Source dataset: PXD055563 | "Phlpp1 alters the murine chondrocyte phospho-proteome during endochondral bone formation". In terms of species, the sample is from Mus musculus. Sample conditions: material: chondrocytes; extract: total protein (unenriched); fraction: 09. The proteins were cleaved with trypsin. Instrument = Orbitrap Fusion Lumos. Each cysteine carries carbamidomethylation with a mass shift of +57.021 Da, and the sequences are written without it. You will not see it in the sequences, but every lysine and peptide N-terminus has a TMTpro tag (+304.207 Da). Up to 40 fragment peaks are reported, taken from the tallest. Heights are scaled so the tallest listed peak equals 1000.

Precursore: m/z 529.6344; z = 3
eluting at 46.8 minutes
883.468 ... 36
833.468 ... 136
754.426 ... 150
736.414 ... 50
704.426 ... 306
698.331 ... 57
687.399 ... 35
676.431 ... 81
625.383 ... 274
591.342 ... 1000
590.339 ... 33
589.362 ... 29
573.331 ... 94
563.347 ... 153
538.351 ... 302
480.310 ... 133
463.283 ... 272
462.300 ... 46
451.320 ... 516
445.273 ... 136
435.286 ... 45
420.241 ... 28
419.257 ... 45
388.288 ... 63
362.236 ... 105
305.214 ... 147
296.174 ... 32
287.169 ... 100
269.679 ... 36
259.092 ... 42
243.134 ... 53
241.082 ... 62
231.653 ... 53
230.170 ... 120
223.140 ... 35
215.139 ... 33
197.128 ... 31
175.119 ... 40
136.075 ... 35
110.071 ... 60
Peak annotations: 591.342 (b3), 451.320 (y1), 704.426 (b4), 538.351 (y2), 625.383 (y3), 463.283 (b2), 563.347 (a3), 754.426 (y4), 305.214 (whole tag), 833.468 (b5), 445.273 (b2-H2O), 362.236 (b1), 573.331 (b3-H2O), 676.431 (a4), 241.082 (int. EE-H2O), 243.134 (int. LE), 736.414 (y4-H2O), 435.286 (a2), 259.092 (int. EE), 883.468 (y5), 269.679 (y2(2+)), 687.399 (b4-NH3), 215.139 (int. LE-CO)
Rank 1: GTQLEESSK - 99%
PTMs: only the fixed ones | Formula: C55[13C]14H117N13[15N]4O24 | Share of listed intensity explained: 81% | Protein match: Ras association (RalGDS/AF-6) and pleckstrin homology domains 1 (Raph1, F2Z3U3) | Species: Mus musculus | Order not fixed by the main ion series: none